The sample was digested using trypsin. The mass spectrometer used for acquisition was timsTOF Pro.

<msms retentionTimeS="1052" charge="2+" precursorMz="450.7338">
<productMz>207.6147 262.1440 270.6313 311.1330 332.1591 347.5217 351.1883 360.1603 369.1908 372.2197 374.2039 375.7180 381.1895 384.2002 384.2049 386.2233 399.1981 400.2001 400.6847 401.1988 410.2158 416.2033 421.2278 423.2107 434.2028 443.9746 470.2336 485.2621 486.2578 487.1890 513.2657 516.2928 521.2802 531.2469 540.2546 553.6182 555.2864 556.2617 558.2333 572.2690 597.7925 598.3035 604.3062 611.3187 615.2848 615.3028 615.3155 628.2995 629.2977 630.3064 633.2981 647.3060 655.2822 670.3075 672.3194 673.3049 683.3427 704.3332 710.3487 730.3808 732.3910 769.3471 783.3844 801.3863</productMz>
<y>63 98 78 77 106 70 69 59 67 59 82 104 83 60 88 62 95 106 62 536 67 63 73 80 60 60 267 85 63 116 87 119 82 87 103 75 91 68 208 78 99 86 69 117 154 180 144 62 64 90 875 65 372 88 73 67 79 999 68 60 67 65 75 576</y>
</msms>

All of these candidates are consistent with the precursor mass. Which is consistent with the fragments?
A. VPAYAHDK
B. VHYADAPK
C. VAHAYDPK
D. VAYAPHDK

A, peptide VPAYAHDK. Series b and y, matched ions: 7 for A, 3 for B, 2 for C and 4 for D.

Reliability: confident
Peak identities: {"262.1440": "y2", "399.1981": "y3", "470.2336": "y4", "633.2981": "y5", "704.3332": "y6", "801.3863": "y7", "401.1988": "y7²⁺", "381.1895": "y3-H2O", "615.2848": "y5-H2O", "783.3844": "y7-H2O", "332.1591": "int PAY", "487.1890": "int YAHD", "540.2546": "int PAYAH", "655.2822": "int PAYAHD"}